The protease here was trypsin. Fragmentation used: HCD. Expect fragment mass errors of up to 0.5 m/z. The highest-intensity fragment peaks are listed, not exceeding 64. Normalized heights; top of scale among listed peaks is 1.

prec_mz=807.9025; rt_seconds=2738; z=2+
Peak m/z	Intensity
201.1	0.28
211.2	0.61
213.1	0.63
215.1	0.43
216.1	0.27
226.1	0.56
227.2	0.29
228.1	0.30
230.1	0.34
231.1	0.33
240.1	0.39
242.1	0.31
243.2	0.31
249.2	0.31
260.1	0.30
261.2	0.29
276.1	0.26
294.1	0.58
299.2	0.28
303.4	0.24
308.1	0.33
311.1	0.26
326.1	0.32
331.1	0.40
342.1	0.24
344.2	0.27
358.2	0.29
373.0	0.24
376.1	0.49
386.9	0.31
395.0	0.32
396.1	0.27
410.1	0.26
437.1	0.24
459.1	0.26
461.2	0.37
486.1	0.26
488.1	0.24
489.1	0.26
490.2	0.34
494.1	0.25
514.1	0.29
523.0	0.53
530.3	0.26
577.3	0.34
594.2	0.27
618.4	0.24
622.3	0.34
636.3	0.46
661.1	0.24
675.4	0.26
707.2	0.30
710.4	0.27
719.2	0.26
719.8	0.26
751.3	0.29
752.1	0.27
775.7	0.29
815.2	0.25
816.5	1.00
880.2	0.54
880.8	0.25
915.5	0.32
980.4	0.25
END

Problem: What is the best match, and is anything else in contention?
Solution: LPDYM(ox)VPAAFVTM(ox)K
Reliability: 99%

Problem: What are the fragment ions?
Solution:
* 211.2 = b2
* 276.1 = y2-18
* 294.1 = y2
* 308.1 = b3-18
* 326.1 = b3
* 395.0 = y3
* 489.1 = b4
* 490.2 = y9^2+
* 494.1 = y4
* 636.3 = b5
* 707.2 = a6
* 880.2 = y8